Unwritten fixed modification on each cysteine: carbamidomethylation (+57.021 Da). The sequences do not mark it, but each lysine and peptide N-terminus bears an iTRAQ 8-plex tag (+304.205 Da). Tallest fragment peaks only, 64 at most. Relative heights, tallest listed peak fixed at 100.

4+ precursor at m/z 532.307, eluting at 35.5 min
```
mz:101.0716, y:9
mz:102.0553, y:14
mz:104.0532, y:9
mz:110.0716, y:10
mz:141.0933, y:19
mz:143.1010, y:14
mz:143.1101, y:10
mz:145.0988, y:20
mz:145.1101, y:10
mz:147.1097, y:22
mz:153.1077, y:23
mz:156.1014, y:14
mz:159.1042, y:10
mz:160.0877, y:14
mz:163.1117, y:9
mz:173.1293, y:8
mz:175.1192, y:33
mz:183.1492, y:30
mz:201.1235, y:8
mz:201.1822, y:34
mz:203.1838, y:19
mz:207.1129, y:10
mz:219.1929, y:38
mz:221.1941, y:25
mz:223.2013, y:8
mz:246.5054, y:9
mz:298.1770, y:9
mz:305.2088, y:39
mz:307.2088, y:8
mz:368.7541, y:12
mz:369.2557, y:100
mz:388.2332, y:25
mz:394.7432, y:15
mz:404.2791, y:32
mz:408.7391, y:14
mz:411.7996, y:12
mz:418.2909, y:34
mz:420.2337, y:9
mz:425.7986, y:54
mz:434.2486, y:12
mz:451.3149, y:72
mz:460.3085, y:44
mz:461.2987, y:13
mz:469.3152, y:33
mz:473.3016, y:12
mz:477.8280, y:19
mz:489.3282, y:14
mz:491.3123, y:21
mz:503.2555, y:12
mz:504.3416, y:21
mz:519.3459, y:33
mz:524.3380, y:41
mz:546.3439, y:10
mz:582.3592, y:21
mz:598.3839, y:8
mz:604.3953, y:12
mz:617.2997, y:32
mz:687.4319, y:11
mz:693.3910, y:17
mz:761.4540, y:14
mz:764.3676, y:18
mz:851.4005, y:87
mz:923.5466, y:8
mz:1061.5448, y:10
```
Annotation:
mz,ion
175.1192,y1 +R
388.2332,y3 +NV
503.2555,y4 +D
617.2997,y5 +N
764.3676,y6 +F
851.4005,y7 +S
1061.5448,y9 +PL
369.2557,b1++ +K
425.7986,b2++ +L
469.3152,b3++ +S
460.3085,b3-H2O++
524.3380,b4-H2O++
298.1770,PLS internal
101.0716,imm Q
Peptide: KLSQPLSFNDNVR [confident]
PTMs: only the fixed ones; Monoisotopic mass: 2125.2105 Da; Matched intensity: 37%; Cleavages seen: 10 of 12; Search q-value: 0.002; Specificity: one end was not made by the enzyme; Residues whose order the peaks leave open: P5-L6, N11-V12

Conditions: Origin (species): Penaeus vannamei. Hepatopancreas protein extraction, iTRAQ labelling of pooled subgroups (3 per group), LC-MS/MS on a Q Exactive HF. Conditions of this sample: material: hepatopancreas; treatment: white spot syndrome virus infection; time: 12 h post infection. Digestion: trypsin. Instrument = Q Exactive HF.